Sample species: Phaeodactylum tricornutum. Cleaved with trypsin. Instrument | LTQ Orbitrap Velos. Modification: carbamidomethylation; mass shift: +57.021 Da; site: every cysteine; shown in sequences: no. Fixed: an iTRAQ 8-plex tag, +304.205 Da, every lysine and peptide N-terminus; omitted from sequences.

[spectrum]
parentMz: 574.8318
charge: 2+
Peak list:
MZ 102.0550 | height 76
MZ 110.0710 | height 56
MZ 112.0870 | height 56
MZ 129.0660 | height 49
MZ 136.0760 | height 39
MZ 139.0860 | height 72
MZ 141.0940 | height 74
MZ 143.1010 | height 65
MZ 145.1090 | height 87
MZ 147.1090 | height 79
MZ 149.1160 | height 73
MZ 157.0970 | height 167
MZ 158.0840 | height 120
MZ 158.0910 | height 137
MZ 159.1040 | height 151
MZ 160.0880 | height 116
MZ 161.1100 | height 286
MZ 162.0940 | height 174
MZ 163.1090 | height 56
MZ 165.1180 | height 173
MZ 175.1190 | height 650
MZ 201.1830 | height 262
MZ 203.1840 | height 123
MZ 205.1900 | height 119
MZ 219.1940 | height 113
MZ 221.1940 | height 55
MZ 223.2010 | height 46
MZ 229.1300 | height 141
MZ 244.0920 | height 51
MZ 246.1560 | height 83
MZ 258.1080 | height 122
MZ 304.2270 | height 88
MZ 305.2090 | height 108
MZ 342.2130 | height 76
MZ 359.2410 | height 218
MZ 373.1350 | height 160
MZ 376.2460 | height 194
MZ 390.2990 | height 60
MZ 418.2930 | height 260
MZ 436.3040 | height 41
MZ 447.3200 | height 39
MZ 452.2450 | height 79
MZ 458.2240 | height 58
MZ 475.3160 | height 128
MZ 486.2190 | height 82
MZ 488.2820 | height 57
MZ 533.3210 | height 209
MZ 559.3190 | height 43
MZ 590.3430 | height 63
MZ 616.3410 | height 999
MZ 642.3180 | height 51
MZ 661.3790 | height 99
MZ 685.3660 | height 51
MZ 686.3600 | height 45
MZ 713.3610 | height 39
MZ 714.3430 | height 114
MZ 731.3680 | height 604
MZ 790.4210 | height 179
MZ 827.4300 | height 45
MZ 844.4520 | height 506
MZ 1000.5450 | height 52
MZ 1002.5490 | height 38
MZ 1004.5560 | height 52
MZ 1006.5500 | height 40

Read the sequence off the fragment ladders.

Precursor at m/z 574.8318 and 2+, hence neutral mass 1147.649 Da.

We read the y series from the C-terminus, starting from water plus a proton (19.018):
y1 175.1190: +156.1012 = R
y2 246.1560: +71.0370 = A
y3 359.2410: +113.0850 = L/I
y4 488.2820: +129.0410 = E
y5 559.3190: +71.0370 = A
y6 616.3410: +57.0220 = G
y7 731.3680: +115.0270 = maybe D
From the final y ion to the whole peptide (MH+): 417.29 = L/I with the terminal +304.21

Reading the b ions from the N-terminus, with a proton (1.007) as the start:
b1 418.2930: +417.2857 = L/I with the terminal +304.21
b2 533.3210: +115.0280 = maybe D
b3 590.3430: +57.0220 = G
b4 661.3790: +71.0360 = A
b5 790.4210: +129.0420 = E
Taking water and the last b ion from MH+ leaves 340.22 = an unresolved gap

From these steps alone: L[115.0280]GAELAR. L stands for leucine or isoleucine, which have the same mass.

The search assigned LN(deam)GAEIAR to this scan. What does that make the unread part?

N(deam) accounts for the 115.0280 gap (calc. 115.027).
Whole peptide: calculated 1147.650 Da, measured 1147.649.

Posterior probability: 99%
Fragment annotation:
m/z 102.0550: immonium E
m/z 112.0870: immonium R-NH3
m/z 129.0660: internal GA
m/z 158.0910: y1-NH3
m/z 175.1190: y1
m/z 229.1300: y2-NH3
m/z 244.0920: internal N(deam)GA
m/z 246.1560: y2
m/z 258.1080: internal GAE
m/z 342.2130: y3-NH3
m/z 359.2410: y3
m/z 373.1350: internal N(deam)GAE
m/z 390.2990: a1
m/z 418.2930: b1
m/z 488.2820: y4
m/z 533.3210: b2
m/z 559.3190: y5
m/z 590.3430: b3
m/z 616.3410: y6
m/z 661.3790: b4
m/z 713.3610: y7-H2O
m/z 714.3430: y7-NH3
m/z 731.3680: y7
m/z 790.4210: b5